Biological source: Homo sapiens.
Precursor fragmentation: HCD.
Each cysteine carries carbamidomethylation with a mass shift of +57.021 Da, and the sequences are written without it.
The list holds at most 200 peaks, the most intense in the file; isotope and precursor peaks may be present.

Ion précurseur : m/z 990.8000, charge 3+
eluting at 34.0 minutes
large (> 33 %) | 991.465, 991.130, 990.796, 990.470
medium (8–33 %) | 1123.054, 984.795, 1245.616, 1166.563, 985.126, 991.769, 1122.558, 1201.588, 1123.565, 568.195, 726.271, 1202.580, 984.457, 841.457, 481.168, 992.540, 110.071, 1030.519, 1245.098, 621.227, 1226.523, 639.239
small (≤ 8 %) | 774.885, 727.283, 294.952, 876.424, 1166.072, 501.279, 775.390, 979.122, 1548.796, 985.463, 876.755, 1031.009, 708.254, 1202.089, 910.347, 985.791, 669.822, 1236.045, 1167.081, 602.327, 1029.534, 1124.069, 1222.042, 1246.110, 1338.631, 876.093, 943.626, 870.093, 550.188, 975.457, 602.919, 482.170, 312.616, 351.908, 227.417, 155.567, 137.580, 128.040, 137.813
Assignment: EAGSHSASPSPAQAGSPLHGDTSPAATPTQR (fairly confident, 90%)
Modified residues: none
Formula: C122H192N40O47
Theoretical neutral mass: 2969.3864 Da
Cleavages seen: 11 of 30
Measured neutral mass: 2969.378 Da
Peaks accounted for:
1123.054  y23++ isotope
1122.558  y23++
1201.588  y12+
1123.565  y23++ 2nd isotope
841.457  y8+
110.071  Imm-H
1030.519  y21++
1245.098  y26++
774.885  y15++
1166.072  y24++
501.279  y4+
775.390  y15++ isotope
1548.796  y15+
669.822  y13++
602.327  y5+
1029.534  y10+
1124.069  y23++ 3rd isotope
1338.631  y13+